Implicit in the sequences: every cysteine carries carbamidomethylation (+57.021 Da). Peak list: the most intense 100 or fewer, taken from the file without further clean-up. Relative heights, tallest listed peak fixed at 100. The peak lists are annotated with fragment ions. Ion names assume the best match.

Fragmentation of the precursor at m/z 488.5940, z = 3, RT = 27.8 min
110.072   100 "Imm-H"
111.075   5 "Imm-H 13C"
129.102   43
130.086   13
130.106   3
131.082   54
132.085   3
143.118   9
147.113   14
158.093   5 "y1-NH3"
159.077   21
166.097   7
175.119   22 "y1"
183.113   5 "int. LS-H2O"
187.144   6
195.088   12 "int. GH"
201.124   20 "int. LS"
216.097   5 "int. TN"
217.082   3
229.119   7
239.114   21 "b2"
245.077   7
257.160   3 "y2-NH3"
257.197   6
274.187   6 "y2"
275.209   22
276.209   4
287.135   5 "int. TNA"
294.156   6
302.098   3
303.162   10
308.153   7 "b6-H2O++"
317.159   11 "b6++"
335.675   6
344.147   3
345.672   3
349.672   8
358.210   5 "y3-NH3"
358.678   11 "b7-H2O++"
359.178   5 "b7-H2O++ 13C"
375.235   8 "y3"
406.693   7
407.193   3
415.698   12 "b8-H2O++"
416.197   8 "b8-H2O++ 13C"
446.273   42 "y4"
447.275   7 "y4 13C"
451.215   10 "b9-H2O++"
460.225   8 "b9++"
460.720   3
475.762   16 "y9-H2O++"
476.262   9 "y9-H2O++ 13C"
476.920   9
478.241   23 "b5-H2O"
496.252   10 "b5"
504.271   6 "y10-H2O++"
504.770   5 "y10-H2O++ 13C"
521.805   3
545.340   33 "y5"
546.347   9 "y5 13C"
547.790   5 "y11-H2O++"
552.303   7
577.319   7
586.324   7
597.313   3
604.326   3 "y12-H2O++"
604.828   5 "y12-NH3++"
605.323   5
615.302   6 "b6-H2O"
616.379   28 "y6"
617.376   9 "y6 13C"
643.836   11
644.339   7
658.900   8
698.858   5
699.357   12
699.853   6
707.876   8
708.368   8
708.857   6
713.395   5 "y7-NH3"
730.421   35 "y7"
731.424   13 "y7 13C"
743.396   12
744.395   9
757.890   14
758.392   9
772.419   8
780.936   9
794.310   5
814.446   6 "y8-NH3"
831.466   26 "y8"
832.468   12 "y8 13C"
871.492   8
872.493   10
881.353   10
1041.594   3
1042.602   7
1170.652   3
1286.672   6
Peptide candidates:
1) HTLSGHTNAVATVR - very high, 99%
Precursor mass error: -2.7 ppm
Explained intensity: 55%
Backbone bonds with an ion: 10 of 13
Measured neutral mass: 1462.760 Da
Order taken from the database: H1-T2, L3-G5

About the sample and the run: Origin (species): Homo sapiens. Fragmentation method: HCD.